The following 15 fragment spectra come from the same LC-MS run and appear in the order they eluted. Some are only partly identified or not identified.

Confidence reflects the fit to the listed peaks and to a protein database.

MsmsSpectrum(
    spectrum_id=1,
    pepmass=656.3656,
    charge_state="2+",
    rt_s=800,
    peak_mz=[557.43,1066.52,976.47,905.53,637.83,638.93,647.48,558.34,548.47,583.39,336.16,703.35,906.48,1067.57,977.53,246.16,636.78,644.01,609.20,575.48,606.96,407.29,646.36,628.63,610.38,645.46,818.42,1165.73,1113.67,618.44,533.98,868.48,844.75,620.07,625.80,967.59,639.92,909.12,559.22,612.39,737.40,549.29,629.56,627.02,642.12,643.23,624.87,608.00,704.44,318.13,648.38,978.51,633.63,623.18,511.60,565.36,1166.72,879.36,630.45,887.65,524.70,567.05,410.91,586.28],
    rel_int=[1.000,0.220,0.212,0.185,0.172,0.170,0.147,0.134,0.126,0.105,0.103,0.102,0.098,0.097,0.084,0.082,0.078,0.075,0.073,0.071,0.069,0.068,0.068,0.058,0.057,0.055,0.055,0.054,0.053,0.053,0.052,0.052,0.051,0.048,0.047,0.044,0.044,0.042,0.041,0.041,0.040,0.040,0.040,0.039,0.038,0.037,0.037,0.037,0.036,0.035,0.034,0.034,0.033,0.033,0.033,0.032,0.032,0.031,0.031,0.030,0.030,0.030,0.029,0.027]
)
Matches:
- VVHASDKTVEVK	very strong
Precursor mass error: -2.1 ppm | Bond coverage: 8 of 11
Peak labels: 246.16 is y2 | 575.48 is y5 | 703.35 is y6 | 818.42 is y7 | 905.53 is y8 | 976.47 is y9 | 1113.67 is y10 | 557.43 is y10(2+) | 336.16 is b3 | 407.29 is b4 | 609.20 is b6 | 737.40 is b7 | 1066.52 is b10 | 1165.73 is b11 | 583.39 is b11(2+) | 548.47 is y10-H2O(2+) | 318.13 is b3-H2O | 647.48 is precursor-H2O(2+) | 704.44 is y6 M+1 | 906.48 is y8 M+1 | 977.53 is y9 M+1 | 1067.57 is b10 M+1 | 1166.72 is b11 M+1

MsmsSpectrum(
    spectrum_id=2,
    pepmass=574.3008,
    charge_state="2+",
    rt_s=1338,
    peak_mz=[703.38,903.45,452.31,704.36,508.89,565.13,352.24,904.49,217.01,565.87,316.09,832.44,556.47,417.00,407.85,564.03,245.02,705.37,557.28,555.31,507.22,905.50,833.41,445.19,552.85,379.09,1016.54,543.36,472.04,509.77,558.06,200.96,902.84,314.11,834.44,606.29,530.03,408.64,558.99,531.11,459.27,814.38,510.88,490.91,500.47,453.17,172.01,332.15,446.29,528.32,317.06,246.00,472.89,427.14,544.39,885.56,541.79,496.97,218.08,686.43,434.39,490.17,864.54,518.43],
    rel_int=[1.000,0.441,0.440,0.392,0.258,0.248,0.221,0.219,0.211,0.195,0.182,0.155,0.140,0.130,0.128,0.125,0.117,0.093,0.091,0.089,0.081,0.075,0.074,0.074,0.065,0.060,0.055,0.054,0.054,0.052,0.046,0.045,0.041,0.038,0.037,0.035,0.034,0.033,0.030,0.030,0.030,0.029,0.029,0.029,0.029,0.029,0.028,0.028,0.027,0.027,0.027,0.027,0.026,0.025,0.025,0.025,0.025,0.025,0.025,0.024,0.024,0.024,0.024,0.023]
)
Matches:
- MLAEPVKTCR	very strong
Precursor mass error: -1.6 ppm | Bond coverage: 7 of 9
Peak labels: 379.09 is y3 | 507.22 is y4 | 606.29 is y5 | 703.38 is y6 | 352.24 is y6(2+) | 832.44 is y7 | 417.00 is y7(2+) | 903.45 is y8 | 452.31 is y8(2+) | 1016.54 is y9 | 508.89 is y9(2+) | 245.02 is b2 | 316.09 is b3 | 445.19 is b4 | 490.17 is y4-NH3 | 686.43 is y6-NH3 | 814.38 is y7-H2O | 407.85 is y7-H2O(2+) | 427.14 is b4-H2O | 217.01 is a2 | 565.13 is precursor-H2O(2+) | 446.29 is b4 M+1 | 704.36 is y6 M+1 | 833.41 is y7 M+1 | 904.49 is y8 M+1

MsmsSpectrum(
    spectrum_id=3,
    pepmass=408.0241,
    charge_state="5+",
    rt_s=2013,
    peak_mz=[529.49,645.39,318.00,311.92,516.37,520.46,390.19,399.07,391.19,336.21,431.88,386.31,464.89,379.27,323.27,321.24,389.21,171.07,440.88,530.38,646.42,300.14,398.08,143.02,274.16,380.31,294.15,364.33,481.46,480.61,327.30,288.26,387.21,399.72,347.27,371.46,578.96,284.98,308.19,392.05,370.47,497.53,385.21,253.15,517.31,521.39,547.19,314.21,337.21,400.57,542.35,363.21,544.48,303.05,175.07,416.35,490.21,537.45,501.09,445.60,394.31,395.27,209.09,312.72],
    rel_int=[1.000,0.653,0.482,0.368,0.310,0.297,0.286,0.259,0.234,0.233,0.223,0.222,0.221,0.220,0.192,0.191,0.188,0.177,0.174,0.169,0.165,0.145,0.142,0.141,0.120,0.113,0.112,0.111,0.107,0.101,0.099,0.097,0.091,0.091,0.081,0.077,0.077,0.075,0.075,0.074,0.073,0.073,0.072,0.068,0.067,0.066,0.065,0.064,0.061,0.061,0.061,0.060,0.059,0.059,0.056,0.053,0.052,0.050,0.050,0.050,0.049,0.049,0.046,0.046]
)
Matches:
- VVHASDK(+42.01)TVEVKPGMK(+42.01)AR	moderate
- VVHASDK(+42.01)TVEVK(+42.01)PGMKAR	very weak
The peaks do not settle the modification site.
Peak labels (top candidate): 175.07 is y1 | 416.35 is y3 | 547.19 is y4 | 274.16 is y4(2+) | 464.89 is y8(2+) | 529.49 is y9(2+) | 578.96 is y10(2+) | 336.21 is b3 | 440.88 is b8(2+) | 389.21 is b4-H2O | 481.46 is b9-H2O(2+) | 171.07 is a2 | 308.19 is a3

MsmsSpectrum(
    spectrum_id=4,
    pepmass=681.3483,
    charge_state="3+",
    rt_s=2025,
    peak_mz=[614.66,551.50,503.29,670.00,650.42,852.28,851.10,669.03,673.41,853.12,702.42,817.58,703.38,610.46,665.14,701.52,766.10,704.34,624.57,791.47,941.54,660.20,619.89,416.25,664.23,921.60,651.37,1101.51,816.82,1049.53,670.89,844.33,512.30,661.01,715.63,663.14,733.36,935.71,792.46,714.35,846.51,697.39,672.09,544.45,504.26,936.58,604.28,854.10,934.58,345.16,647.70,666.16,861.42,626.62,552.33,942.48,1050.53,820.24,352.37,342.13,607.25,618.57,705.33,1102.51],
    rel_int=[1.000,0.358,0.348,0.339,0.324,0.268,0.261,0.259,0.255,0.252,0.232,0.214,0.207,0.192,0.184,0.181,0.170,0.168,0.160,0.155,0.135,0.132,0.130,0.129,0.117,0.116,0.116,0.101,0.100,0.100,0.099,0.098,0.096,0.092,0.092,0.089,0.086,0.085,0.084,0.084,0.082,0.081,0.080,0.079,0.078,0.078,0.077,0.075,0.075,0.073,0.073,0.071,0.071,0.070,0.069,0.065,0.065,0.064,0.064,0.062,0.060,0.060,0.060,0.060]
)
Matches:
- GNK(+42.01)K(+42.01)KPGM(+15.99)PNVSNDLSQK	very weak
Peak labels: 791.47 is y7 | 1101.51 is y10 | 551.50 is y10(2+) | 766.10 is y14(2+) | 851.10 is y15(2+) | 342.13 is b3 | 512.30 is b4 | 941.54 is b8 | 626.62 is b11(2+) | 670.00 is b12(2+) | 345.16 is y3-NH3 | 624.57 is y16(3+) or y11(2+) | 792.46 is y7 M+1 | 942.48 is b8 M+1 | 1102.51 is y10 M+1

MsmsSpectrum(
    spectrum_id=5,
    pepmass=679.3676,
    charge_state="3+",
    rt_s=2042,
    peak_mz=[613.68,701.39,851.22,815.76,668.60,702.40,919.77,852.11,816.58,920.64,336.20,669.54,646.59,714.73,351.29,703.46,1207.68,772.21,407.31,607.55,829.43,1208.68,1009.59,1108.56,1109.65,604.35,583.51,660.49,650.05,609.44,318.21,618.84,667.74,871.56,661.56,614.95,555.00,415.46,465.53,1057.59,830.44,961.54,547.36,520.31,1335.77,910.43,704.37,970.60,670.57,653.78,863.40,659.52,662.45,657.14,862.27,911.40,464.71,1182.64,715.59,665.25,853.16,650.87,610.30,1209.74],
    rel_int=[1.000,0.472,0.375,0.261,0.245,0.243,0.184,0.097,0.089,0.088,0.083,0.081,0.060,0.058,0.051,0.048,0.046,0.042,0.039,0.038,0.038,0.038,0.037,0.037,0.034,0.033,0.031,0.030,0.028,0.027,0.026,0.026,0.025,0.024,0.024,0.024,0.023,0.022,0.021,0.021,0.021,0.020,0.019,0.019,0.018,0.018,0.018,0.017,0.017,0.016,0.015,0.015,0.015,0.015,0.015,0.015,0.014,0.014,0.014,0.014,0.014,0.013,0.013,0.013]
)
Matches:
- VVHASDK(+42.01)TVEVKPGMK(+42.01)AR	strong
Precursor mass error: -3.7 ppm | Bond coverage: 9 of 17
Peak labels: 701.39 is y6 | 351.29 is y6(2+) | 829.43 is y7 | 415.46 is y7(2+) | 1057.59 is y9 | 772.21 is y13(2+) | 815.76 is y14(2+) | 851.22 is y15(2+) | 919.77 is y16(2+) | 613.68 is y16(3+) | 336.20 is b3 | 407.31 is b4 | 609.44 is b6 | 1108.56 is b10 | 555.00 is b10(2+) | 1207.68 is b11 | 1335.77 is b12 | 668.60 is b12(2+) | 318.21 is b3-H2O | 961.54 is b9-H2O | 610.30 is b6 M+1 | 702.40 is y6 M+1 | 830.44 is y7 M+1 | 1208.68 is b11 M+1

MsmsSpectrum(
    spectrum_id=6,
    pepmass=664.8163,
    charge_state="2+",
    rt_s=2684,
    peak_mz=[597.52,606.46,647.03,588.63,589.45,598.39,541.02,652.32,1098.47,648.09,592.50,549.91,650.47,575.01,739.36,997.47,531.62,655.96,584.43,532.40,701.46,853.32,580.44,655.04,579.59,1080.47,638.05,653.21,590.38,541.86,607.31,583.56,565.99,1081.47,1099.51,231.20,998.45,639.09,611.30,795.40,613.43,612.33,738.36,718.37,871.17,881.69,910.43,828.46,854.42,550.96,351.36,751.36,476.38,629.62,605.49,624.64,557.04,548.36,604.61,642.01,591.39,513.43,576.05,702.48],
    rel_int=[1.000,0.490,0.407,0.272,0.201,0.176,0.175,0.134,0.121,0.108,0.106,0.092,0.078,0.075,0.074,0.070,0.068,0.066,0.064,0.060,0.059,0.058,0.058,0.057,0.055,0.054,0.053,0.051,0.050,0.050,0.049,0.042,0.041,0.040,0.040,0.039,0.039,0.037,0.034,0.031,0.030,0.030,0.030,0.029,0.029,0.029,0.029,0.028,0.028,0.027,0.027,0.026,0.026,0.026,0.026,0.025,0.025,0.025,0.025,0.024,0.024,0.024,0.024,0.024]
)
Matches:
- DLHNMQNGSTLV	very strong
Precursor mass error: -0.8 ppm | Bond coverage: 7 of 11 | Specificity: one end was not made by the enzyme
Peak labels: 231.20 is y2 | 476.38 is y5 | 718.37 is y7 | 611.30 is b5 | 739.36 is b6 | 853.32 is b7 | 910.43 is b8 | 997.47 is b9 | 1098.47 is b10 | 549.91 is b10(2+) | 606.46 is b11(2+) | 701.46 is y7-NH3 | 1080.47 is b10-H2O | 597.52 is b11-H2O(2+) | 702.48 is y7-NH3 M+1 | 854.42 is b7 M+1 | 998.45 is b9 M+1 | 1099.51 is b10 M+1

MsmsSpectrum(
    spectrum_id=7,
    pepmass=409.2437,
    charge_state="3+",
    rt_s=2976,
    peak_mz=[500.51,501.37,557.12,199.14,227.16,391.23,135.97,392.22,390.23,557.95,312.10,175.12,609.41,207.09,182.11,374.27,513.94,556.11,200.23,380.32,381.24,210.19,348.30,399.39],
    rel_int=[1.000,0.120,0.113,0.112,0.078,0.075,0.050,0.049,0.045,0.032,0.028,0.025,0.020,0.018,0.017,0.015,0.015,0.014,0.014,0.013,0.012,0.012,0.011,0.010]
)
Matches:
- LIGYLEYVKK	moderate
Peak labels: 390.23 is y6(2+) | 500.51 is y8(2+) | 557.12 is y9(2+) | 227.16 is b2 | 199.14 is a2 | 135.97 is immonium Y

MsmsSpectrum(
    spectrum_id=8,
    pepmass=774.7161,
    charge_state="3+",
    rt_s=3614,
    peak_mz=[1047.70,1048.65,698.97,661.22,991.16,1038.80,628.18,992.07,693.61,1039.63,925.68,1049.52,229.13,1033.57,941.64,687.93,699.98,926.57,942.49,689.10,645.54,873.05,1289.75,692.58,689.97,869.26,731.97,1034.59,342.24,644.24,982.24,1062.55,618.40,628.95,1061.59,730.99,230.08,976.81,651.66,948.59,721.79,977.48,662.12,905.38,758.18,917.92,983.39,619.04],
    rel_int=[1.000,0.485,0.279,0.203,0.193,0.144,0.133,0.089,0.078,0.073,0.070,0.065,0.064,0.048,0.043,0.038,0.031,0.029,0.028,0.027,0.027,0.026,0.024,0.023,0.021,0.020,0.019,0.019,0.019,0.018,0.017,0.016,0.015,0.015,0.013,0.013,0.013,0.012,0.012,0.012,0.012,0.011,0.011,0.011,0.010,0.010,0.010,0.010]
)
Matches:
- EDNREFGGKPEDEQLHVLPL	very strong
Precursor mass error: -1.0 ppm | Bond coverage: 7 of 19 | Specificity: one end was not made by the enzyme
Peak labels: 229.13 is y2 | 1289.75 is y11 | 645.54 is y11(2+) | 693.61 is y18(3+) | 1033.57 is b9 | 687.93 is b12(2+) | 873.05 is b15(2+) | 941.64 is b16(2+) | 628.18 is b16(3+) | 991.16 is b17(2+) | 661.22 is b17(3+) | 1047.70 is b18(2+) | 698.97 is b18(3+) | 1038.80 is b18-H2O(2+) | 1034.59 is b9 M+1

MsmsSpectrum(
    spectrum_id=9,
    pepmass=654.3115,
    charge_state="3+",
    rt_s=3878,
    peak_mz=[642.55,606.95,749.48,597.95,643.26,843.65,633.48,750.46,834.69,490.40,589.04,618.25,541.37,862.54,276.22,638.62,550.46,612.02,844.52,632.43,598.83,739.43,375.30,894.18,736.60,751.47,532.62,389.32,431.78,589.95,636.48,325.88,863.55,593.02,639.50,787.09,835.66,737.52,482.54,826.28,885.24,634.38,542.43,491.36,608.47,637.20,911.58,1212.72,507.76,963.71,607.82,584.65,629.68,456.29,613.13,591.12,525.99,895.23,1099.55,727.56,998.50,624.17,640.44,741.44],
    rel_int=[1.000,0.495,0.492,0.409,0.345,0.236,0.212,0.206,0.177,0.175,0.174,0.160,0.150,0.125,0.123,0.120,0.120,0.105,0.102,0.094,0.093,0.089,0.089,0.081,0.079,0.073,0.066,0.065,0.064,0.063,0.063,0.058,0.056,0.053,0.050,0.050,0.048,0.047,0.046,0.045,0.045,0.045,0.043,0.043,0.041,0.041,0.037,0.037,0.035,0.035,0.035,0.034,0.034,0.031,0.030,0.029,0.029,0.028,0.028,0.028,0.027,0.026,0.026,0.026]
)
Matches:
- DLHNMQN(+0.98)GSTLVC(+57.02)TLTR	strong
Precursor mass error: -0.8 ppm | Bond coverage: 11 of 16
Peak labels: 276.22 is y2 | 389.32 is y3 | 490.40 is y4 | 325.88 is y5(2+) | 749.48 is y6 | 375.30 is y6(2+) | 862.54 is y7 | 431.78 is y7(2+) | 963.71 is y8 | 482.54 is y8(2+) | 525.99 is y9(2+) | 612.02 is y11(2+) | 741.44 is y13(2+) | 739.43 is b6 | 911.58 is b8 | 456.29 is b8(2+) | 998.50 is b9 | 1099.55 is b10 | 550.46 is b10(2+) | 1212.72 is b11 | 606.95 is b11(2+) | 736.60 is b13(2+) | 787.09 is b14(2+) | 843.65 is b15(2+) | 894.18 is b16(2+) | 632.43 is y5-H2O | 541.37 is b10-H2O(2+) | 597.95 is b11-H2O(2+) | 834.69 is b15-H2O(2+) | 491.36 is y4 M+1 | 750.46 is y6 M+1 | 863.55 is y7 M+1

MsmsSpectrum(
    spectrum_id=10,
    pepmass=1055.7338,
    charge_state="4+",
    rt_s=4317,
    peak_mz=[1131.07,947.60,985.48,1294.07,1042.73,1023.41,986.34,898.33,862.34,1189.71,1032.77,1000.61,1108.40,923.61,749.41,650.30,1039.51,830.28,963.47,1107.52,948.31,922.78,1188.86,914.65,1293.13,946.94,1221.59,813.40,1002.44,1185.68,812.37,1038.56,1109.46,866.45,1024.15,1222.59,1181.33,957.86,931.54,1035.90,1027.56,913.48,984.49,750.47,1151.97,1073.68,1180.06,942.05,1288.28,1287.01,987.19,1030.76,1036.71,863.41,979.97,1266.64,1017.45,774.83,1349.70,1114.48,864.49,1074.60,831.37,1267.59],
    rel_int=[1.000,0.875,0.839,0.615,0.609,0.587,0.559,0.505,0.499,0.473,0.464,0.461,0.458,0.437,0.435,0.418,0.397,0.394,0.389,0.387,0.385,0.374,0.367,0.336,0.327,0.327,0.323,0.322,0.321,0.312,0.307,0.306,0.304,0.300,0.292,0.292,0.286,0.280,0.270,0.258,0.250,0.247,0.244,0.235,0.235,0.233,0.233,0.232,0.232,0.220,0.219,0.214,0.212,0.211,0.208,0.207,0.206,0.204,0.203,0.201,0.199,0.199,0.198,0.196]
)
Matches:
- EGRPFSGVTAC(+47.98)LDFC(+57.02)AHAHRDLHNMQNGSTLVC(+57.02)TLTR	moderate
Peak labels: 650.30 is y5 | 749.41 is y6 | 862.34 is y7 | 963.47 is y8 | 1107.52 is y10 | 1221.59 is y11 | 1349.70 is y12 | 898.33 is y23(3+) | 1023.41 is y26(3+) | 1073.68 is y27(3+) | 931.54 is b9 | 1002.44 is b10 | 957.86 is b25(3+) | 812.37 is b8-H2O | 913.48 is b9-H2O | 984.49 is b18(2+) or b10-H2O | 1131.07 is b20(2+) or y29(3+) | 1266.64 is y22(2+) or b12 | 750.47 is y6 M+1 | 863.41 is y7 M+1 | 1222.59 is y11 M+1

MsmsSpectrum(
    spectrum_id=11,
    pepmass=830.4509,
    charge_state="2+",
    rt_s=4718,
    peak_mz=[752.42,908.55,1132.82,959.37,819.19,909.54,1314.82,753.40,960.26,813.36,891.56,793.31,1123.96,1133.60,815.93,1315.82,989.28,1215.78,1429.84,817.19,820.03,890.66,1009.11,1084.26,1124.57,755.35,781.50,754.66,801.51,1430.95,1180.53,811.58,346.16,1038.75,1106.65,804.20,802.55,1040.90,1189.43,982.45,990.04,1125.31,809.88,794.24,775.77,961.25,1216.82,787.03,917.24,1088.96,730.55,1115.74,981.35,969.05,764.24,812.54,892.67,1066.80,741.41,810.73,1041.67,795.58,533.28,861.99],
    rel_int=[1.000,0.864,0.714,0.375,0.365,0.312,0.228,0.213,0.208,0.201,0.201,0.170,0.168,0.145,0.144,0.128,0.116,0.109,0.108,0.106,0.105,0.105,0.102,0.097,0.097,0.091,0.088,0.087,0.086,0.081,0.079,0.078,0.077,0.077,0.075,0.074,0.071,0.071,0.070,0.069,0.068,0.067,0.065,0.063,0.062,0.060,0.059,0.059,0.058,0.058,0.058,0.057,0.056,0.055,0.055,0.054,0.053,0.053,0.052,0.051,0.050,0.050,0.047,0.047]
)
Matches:
- LIAGPAANSLPPIVDPD	weak
Peak labels: 346.16 is y3 | 752.42 is y7 | 795.58 is b9 | 908.55 is b10 | 1215.78 is b13 | 1314.82 is b14 | 1429.84 is b15 | 890.66 is b10-H2O | 891.56 is b10-NH3 | 753.40 is y7 M+1 | 892.67 is b10-NH3 M+1 | 909.54 is b10 M+1 | 1216.82 is b13 M+1 | 1315.82 is b14 M+1 | 1430.95 is b15 M+1

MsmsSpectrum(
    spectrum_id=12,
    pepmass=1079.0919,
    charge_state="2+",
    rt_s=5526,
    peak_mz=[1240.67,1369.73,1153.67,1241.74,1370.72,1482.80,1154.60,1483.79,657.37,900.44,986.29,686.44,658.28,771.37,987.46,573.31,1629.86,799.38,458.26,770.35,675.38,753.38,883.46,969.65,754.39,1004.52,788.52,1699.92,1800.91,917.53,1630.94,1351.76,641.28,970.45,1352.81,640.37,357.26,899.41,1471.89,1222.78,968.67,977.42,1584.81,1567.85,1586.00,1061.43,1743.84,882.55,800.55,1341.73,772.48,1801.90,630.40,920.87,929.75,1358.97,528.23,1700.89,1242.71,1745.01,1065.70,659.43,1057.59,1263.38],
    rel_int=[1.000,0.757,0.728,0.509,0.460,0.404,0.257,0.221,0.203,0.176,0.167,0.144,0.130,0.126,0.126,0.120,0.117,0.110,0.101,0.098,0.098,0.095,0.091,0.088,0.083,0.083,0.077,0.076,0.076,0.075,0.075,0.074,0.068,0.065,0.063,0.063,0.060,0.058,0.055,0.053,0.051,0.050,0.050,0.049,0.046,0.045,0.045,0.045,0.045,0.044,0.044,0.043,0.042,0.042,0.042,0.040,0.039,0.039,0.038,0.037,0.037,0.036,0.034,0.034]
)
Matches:
- SVLNNFIESPSK(+42.01)LLDTPIK	very strong
Precursor mass error: -1.7 ppm | Bond coverage: 13 of 18 | Specificity: one end was not made by the enzyme
Peak labels: 357.26 is y3 | 458.26 is y4 | 573.31 is y5 | 686.44 is y6 | 799.38 is y7 | 969.65 is y8 | 1153.67 is y10 | 1240.67 is y11 | 1369.73 is y12 | 1482.80 is y13 | 1629.86 is y14 | 1743.84 is y15 | 986.29 is y17(2+) | 528.23 is b5 | 675.38 is b6 | 788.52 is b7 | 917.53 is b8 | 1004.52 is b9 | 1471.89 is b13 | 1584.81 is b14 | 1699.92 is b15 | 1800.91 is b16 | 1222.78 is y11-H2O | 1351.76 is y12-H2O | 657.37 is b6-H2O | 770.35 is b7-H2O | 771.37 is b7-NH3 | 899.41 is b8-H2O | 900.44 is b8-NH3 | 1341.73 is b12-NH3 | 1567.85 is b14-NH3 | 772.48 is b7-NH3 M+1 | 800.55 is y7 M+1 | 970.45 is y8 M+1 | 1154.60 is y10 M+1 | 1241.74 is y11 M+1 | 1352.81 is y12-H2O M+1 | 1370.72 is y12 M+1 | 1483.79 is y13 M+1 | 1586.00 is b14 M+1 | 1630.94 is y14 M+1 | 1700.89 is b15 M+1 | 1745.01 is y15 M+1 | 1801.90 is b16 M+1

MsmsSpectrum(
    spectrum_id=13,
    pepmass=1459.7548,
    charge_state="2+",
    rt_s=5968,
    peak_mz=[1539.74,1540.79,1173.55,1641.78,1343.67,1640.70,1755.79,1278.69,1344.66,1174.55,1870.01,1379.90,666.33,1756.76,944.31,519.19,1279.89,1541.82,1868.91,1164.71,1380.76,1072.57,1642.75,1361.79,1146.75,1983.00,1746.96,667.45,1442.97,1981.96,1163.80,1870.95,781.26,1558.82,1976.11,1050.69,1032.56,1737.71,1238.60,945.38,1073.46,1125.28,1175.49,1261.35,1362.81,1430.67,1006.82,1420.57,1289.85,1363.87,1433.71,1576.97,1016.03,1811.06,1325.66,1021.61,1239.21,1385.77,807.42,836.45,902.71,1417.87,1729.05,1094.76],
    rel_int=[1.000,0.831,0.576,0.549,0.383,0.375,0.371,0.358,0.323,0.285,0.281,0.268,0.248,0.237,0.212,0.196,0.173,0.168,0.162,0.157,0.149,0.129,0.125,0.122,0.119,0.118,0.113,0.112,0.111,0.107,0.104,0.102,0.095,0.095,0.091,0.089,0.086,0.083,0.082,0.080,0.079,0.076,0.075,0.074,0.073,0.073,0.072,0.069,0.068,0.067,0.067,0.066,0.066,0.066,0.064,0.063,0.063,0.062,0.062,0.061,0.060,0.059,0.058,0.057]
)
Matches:
- LLDTPIK(+42.01)NLLDTPVK(+42.01)TQYDFPSC(+57.02)R	strong
Precursor mass error: +1.9 ppm | Bond coverage: 14 of 23
Peak labels: 519.19 is y4 | 666.33 is y5 | 781.26 is y6 | 944.31 is y7 | 1072.57 is y8 | 1173.55 is y9 | 1343.67 is y10 | 1442.97 is y11 | 1539.74 is y12 | 1640.70 is y13 | 1755.79 is y14 | 1868.91 is y15 | 1981.96 is y16 | 1238.60 is y20(2+) | 1050.69 is b9 | 1163.80 is b10 | 1278.69 is b11 | 1379.90 is b12 | 1325.66 is y10-H2O | 1737.71 is y14-H2O | 1032.56 is b9-H2O | 1146.75 is b10-NH3 | 1361.79 is b12-H2O | 1558.82 is b14-NH3 | 1729.05 is b15-NH3 | 667.45 is y5 M+1 | 945.38 is y7 M+1 | 1073.46 is y8 M+1 | 1174.55 is y9 M+1 | 1344.66 is y10 M+1 | 1380.76 is b12 M+1 | 1540.79 is y12 M+1 | 1756.76 is y14 M+1 | 1983.00 is y16 M+1

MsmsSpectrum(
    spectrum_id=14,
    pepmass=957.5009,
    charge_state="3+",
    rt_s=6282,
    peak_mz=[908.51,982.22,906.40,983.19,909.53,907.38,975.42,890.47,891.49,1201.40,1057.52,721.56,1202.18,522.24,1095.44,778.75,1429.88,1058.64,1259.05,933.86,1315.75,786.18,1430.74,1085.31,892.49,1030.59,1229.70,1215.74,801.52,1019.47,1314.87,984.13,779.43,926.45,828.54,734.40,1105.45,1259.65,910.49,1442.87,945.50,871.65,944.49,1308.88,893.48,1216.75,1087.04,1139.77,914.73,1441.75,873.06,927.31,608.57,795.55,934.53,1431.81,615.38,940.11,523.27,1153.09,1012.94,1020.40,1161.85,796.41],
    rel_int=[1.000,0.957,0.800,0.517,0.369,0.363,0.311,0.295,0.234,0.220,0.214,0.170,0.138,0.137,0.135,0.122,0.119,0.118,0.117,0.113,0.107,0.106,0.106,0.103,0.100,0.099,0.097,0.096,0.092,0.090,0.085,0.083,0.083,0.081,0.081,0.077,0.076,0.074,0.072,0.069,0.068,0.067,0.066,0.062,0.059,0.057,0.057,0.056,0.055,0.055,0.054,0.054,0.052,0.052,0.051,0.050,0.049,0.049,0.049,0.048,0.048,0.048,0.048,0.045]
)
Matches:
- LIAGPAANSLPPIVDPDPLIPCDLMDGR	strong
Precursor mass error: +3.2 ppm | Bond coverage: 10 of 27
Peak labels: 906.40 is y8 | 1019.47 is y9 | 1229.70 is y11 | 615.38 is y11(2+) | 1441.75 is y13 | 721.56 is y13(2+) | 778.75 is y14(2+) | 828.54 is y15(2+) | 933.86 is y17(2+) | 982.22 is y18(2+) | 1259.05 is y24(2+) | 795.55 is b9 | 908.51 is b10 | 1215.74 is b13 | 1314.87 is b14 | 1429.88 is b15 | 926.45 is b19(2+) | 890.47 is b10-H2O | 907.38 is y8 M+1 | 909.53 is b10 M+1 | 1020.40 is y9 M+1 | 1216.75 is b13 M+1 | 1430.74 is b15 M+1

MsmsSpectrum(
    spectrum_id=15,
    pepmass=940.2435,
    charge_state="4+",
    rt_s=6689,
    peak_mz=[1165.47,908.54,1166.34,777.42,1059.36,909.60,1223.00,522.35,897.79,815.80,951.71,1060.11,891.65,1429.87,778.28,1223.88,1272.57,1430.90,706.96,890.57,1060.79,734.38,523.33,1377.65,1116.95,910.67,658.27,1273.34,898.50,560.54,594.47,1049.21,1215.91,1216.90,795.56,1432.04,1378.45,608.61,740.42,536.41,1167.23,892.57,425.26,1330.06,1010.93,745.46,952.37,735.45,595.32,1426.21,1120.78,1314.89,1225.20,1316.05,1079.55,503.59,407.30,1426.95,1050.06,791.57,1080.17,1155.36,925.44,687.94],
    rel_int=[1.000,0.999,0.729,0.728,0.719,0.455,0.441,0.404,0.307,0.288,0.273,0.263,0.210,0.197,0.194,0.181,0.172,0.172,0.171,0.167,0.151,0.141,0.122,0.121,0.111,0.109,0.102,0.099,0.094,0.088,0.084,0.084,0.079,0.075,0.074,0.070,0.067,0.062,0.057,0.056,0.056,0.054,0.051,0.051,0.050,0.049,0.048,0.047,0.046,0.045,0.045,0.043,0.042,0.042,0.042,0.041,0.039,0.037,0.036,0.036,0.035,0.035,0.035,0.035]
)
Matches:
- LIAGPAANSLPPIVDPDPLIPCDLMDGRDAFLTLAR	strong
Precursor mass error: -3.6 ppm | Bond coverage: 13 of 35
Peak labels: 791.57 is y7 | 560.54 is y10(2+) | 897.79 is y16(2+) | 1059.36 is y19(2+) | 1116.95 is y20(2+) | 1165.47 is y21(2+) | 1223.00 is y22(2+) | 815.80 is y22(3+) | 1272.57 is y23(2+) | 1377.65 is y25(2+) | 594.47 is b7 | 795.56 is b9 | 908.54 is b10 | 1314.89 is b14 | 1429.87 is b15 | 1426.95 is b28(2+) | 890.57 is b10-H2O | 891.65 is b10-NH3 | 777.42 is y21(3+) or b9-H2O | 892.57 is b10-NH3 M+1 | 909.60 is b10 M+1 | 1316.05 is b14 M+1 | 1430.90 is b15 M+1

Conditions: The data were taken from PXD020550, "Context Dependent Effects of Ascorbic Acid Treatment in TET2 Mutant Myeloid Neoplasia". Taxon: Homo sapiens. The study examines how ascorbic acid restores TET2 dioxygenase activity in TET2-mutant myeloid neoplasia and how lysine acetylation of TET2 modulates this effect. These runs are LC-MS/MS analyses of TET2 protein, ectopically expressed in HEK293T cells and immunoprecipitated, to map lysine acetylation sites. TET2 band excised from SDS-PAGE gel, destained, in-gel digested; LC-MS/MS on LTQ Orbitrap Elite; searched in Proteome Discoverer for lysine acetylation, label-free quantification of peptide peak areas. Digestion protease: trypsin. The instrument in this experiment was LTQ Orbitrap Elite; ions were fragmented by CID. Low-resolution MS/MS; allow 0.5 m/z on fragment masses.